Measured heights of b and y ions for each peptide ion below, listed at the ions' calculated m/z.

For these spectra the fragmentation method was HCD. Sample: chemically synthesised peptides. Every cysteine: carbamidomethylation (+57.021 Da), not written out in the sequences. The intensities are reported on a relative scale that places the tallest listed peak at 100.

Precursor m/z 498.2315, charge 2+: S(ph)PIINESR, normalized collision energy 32
828.457|3.0 (y(7))
731.405|19.0 (y(6))
618.321|100.0 (y(5))
505.237|28.0 (y(4))
414.732|11.0 (y(7)^2+)
391.194|3.0 (y(3))
378.142|8.0 (b(3))
262.151|16.0 (y(2))
175.119|4.0 (y(1))

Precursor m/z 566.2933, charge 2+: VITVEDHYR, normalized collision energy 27
1032.511|4.0 (y(8))
919.427|100.0 (y(7))
818.379|21.0 (y(6))
794.404|1.0 (b(7))
719.311|28.0 (y(5))
590.268|10.0 (y(4))
516.759|17.0 (y(8)^2+)
475.241|11.0 (y(3))
460.217|52.0 (y(7)^2+)
409.693|6.0 (y(6)^2+)
360.159|2.0 (y(5)^2+)
338.182|3.0 (y(2))
314.207|10.0 (b(3))
213.160|28.0 (b(2))
175.119|3.0 (y(1))

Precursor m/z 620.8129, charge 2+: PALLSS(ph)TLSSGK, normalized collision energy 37
959.445|4.0 (y(9))
950.459|2.0 (b(9))
846.360|7.0 (y(8))
759.328|2.0 (y(7))
395.265|6.0 (b(4))
282.181|58.0 (b(3))
204.134|8.0 (y(2))
169.097|100.0 (b(2))
147.113|21.0 (y(1))

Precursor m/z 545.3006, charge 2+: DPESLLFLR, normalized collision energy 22
915.482|8.0 (b(8))
877.514|42.0 (y(7))
802.398|10.0 (b(7))
748.472|94.0 (y(6))
661.440|52.0 (y(5))
655.330|33.0 (b(6))
548.355|100.0 (y(4))
542.246|28.0 (b(5))
487.787|59.0 (y(8)^2+)
439.261|7.0 (y(7)^2+)
435.271|76.0 (y(3))
429.162|33.0 (b(4))
342.130|51.0 (b(3))
288.203|22.0 (y(2))
213.087|35.0 (b(2))
175.119|15.0 (y(1))

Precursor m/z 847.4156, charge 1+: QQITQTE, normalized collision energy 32
478.214|13.0 (y(4))
471.256|15.0 (b(4))
377.167|8.0 (y(3))
370.208|56.0 (b(3))
257.124|100.0 (b(2))
249.108|16.0 (y(2))
148.060|8.0 (y(1))

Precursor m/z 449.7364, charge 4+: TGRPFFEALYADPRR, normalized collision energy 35
1019.531|2.0 (b(9))
906.447|3.0 (b(8))
835.410|5.0 (b(7))
777.400|1.0 (y(6))
706.367|5.0 (b(6))
619.320|2.0 (y(10)^2+)
614.337|1.0 (y(5))
565.630|3.0 (y(14)^3+)
559.299|13.0 (b(5))
545.786|7.0 (y(9)^2+)
541.276|2.0 (b(14)^3+)
481.264|16.0 (y(8)^2+)
453.727|1.0 (b(8)^2+)
445.746|11.0 (y(7)^2+)
428.273|15.0 (y(3))
418.208|2.0 (b(7)^2+)
389.204|16.0 (y(6)^2+)
353.687|2.0 (b(6)^2+)
315.178|6.0 (b(3))
307.672|2.0 (y(5)^2+)
214.640|100.0 (y(3)^2+)
175.119|21.0 (y(1))
158.092|2.0 (b(3)^2+)

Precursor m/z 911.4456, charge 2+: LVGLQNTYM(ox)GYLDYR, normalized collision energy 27
1609.732|33.0 (y(13))
1439.626|54.0 (y(11))
1311.567|100.0 (y(10))
1096.477|59.0 (y(8))
933.413|41.0 (y(7))
854.904|20.0 (y(14)^2+)
805.369|17.0 (y(13)^2+)
786.378|70.0 (y(6))
729.357|12.0 (y(5))
720.317|15.0 (y(11)^2+)
566.293|20.0 (y(4))
511.324|16.0 (b(5))
453.209|27.0 (y(3))
383.265|13.0 (b(4))
338.182|80.0 (y(2))
270.181|68.0 (b(3))
213.160|23.0 (b(2))
175.119|20.0 (y(1))

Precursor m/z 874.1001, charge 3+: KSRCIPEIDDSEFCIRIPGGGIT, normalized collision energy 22
1406.710|3.0 (y(13))
1251.117|15.0 (b(22)^2+)
1214.583|3.0 (b(10))
1194.575|51.0 (b(21)^2+)
1190.635|14.0 (y(11))
1166.065|3.0 (b(20)^2+)
1137.554|5.0 (b(19)^2+)
1109.043|10.0 (b(18)^2+)
1099.556|3.0 (b(9))
1060.517|100.0 (b(17)^2+)
1043.567|15.0 (y(10))
1003.975|21.0 (b(16)^2+)
988.475|8.0 (y(18)^2+)
984.530|3.0 (b(8))
925.924|24.0 (b(15)^2+)
883.536|12.0 (y(9))
871.445|3.0 (b(7))
869.382|23.0 (b(14)^2+)
789.367|31.0 (b(13)^2+)
770.452|25.0 (y(8))
715.833|40.0 (b(12)^2+)
651.311|8.0 (b(11)^2+)
645.350|9.0 (b(5))
614.351|9.0 (y(7))
607.795|25.0 (b(10)^2+)
595.821|3.0 (y(11)^2+)
550.282|16.0 (b(9)^2+)
522.287|2.0 (y(10)^2+)
501.267|73.0 (y(6))
492.768|12.0 (b(8)^2+)
436.226|5.0 (b(7)^2+)
233.150|10.0 (y(2))
120.066|15.0 (y(1))

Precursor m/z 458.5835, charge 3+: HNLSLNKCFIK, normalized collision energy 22
809.434|27.0 (y(6))
807.447|5.4 (b(7))
695.391|29.7 (y(5))
618.842|97.3 (y(10)^2+)
614.319|45.9 (b(10)^2+)
567.296|62.2 (y(4))
565.309|35.1 (b(5))
561.821|35.1 (y(9)^2+)
557.777|64.8 (b(9)^2+)
505.279|10.8 (y(8)^2+)
484.243|18.9 (b(8)^2+)
461.763|8.1 (y(7)^2+)
452.225|72.9 (b(4))
407.265|10.8 (y(3))
405.221|27.0 (y(6)^2+)
404.227|8.1 (b(7)^2+)
365.193|18.9 (b(3))
348.199|21.6 (y(5)^2+)
284.152|8.1 (y(4)^2+)
260.197|10.8 (y(2))
252.109|29.7 (b(2))
226.616|5.4 (b(4)^2+)
147.113|100.0 (y(1))

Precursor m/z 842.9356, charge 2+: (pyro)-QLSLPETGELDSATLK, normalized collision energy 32
1260.632|100.0 (y(12))
1163.579|13.0 (y(11))
1034.536|48.0 (y(10))
933.489|27.0 (y(9))
876.467|7.0 (y(8))
747.425|15.0 (y(7))
687.362|4.0 (y(13)^2+)
634.341|14.0 (y(6))
630.820|69.0 (y(12)^2+)
582.293|6.0 (y(11)^2+)
519.314|20.0 (y(5))
432.282|5.0 (y(4))
425.239|7.0 (b(4))
361.245|10.0 (y(3))
312.155|22.0 (b(3))
260.197|6.0 (y(2))
225.123|4.0 (b(2))
147.113|11.0 (y(1))

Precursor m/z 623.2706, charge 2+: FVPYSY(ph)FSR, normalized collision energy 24
999.397|15.0 (y(7))
902.344|2.0 (y(6))
739.281|3.0 (y(5))
500.202|100.0 (y(7)^2+)
247.144|5.0 (b(2))

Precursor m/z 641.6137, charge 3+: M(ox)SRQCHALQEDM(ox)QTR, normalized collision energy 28
1107.510|15.4 (y(9))
1036.473|33.3 (y(8))
1000.445|5.1 (b(8))
923.389|41.0 (y(7))
887.361|5.1 (b(7))
816.324|15.4 (b(6))
795.330|25.6 (y(6))
760.308|5.1 (b(12)^2+)
686.790|17.9 (b(11)^2+)
679.265|10.3 (b(5))
666.288|17.9 (y(5))
629.277|15.4 (b(10)^2+)
564.755|30.8 (b(9)^2+)
551.261|15.4 (y(4))
519.234|5.1 (b(4))
500.726|51.3 (b(8)^2+)
462.198|7.7 (y(7)^2+)
444.184|100.0 (b(7)^2+)
408.666|69.2 (b(6)^2+)
276.167|5.1 (y(2))
175.119|5.1 (y(1))

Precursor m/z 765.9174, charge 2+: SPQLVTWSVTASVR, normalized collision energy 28
1346.743|6.0 (y(12))
1218.684|18.0 (y(11))
1105.600|48.0 (y(10))
1006.532|100.0 (y(9))
905.484|39.0 (y(8))
812.430|3.0 (b(7))
722.401|9.0 (y(13)^2+)
719.405|39.0 (y(7))
673.875|2.0 (y(12)^2+)
632.373|12.0 (y(6))
626.351|11.0 (b(6))
533.304|13.0 (y(5))
525.303|35.0 (b(5))
432.257|6.0 (y(4))
426.235|50.0 (b(4))
361.219|5.0 (y(3))
313.151|16.0 (b(3))
274.187|2.0 (y(2))
185.092|6.0 (b(2))
175.119|5.0 (y(1))

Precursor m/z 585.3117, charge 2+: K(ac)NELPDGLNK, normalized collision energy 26
1023.511|2.0 (b(9))
999.511|20.0 (y(9))
909.468|3.0 (b(8))
885.468|35.0 (y(8))
796.384|2.0 (b(7))
756.425|28.0 (y(7))
739.362|3.0 (b(6))
643.341|100.0 (y(6))
546.288|4.0 (y(5))
527.282|24.0 (b(4))
431.261|14.0 (y(4))
414.198|45.0 (b(3))
374.240|1.0 (y(3))
285.156|38.0 (b(2))
261.156|11.0 (y(2))
147.113|5.0 (y(1))